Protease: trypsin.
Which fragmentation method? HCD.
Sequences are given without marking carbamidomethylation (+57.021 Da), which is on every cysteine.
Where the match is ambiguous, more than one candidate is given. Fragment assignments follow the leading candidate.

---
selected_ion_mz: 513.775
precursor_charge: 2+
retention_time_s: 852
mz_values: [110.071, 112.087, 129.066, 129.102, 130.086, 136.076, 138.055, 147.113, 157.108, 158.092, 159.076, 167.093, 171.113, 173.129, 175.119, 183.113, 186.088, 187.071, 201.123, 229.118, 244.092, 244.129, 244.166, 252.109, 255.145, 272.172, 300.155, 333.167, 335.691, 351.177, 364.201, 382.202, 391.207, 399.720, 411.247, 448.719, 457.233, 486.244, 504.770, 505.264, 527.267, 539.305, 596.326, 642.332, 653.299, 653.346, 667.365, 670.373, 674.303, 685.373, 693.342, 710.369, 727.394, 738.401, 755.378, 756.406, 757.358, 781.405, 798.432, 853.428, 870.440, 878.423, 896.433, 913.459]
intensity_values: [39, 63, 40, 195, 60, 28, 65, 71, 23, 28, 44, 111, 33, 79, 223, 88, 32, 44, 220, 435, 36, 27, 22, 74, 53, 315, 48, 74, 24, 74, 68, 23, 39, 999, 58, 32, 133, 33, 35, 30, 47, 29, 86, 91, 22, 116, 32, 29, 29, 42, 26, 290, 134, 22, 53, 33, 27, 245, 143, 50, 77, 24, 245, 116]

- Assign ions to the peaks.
  399.720 -> y8 2+ | 229.118 -> b2 | 272.172 -> y2 | 710.369 -> y7-NH3 | 896.433 -> y9-NH3 | 781.405 -> y8-NH3 | 175.119 -> y1 | 201.123 -> a2 | 798.432 -> y8 | 727.394 -> y7 | 457.233 -> y9 2+ | 913.459 -> y9 | 653.346 -> y6-NH3 | 596.326 -> y5-NH3 | 364.201 -> y7 2+ | 112.087 -> imm R-NH3 | 411.247 -> y3-NH3 | 255.145 -> y2-NH3 | 755.378 -> b8 | 300.155 -> b3 | 187.071 -> int DA | 159.076 -> int DA-CO | 129.066 -> int AG | 391.207 -> y8-NH3 2+ | 244.092 -> int DAG | 504.770 -> precursor-H2O 2+ | 186.088 -> int GQ | 448.719 -> y9-NH3 2+ | 505.264 -> precursor-NH3 2+ | 539.305 -> y4-NH3 | 670.373 -> y6 | 158.092 -> y1-NH3 | 335.691 -> y6 2+ | 157.108 -> y1-H2O

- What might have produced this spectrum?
  1. LDAGGGQRPR | confident, 99%

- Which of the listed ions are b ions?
  b2, b3 and b8.

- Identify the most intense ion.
  The peak at m/z 399.720 comes from y8 2+, that is, the last 8 residues (AGGGQRPR), charge 2+.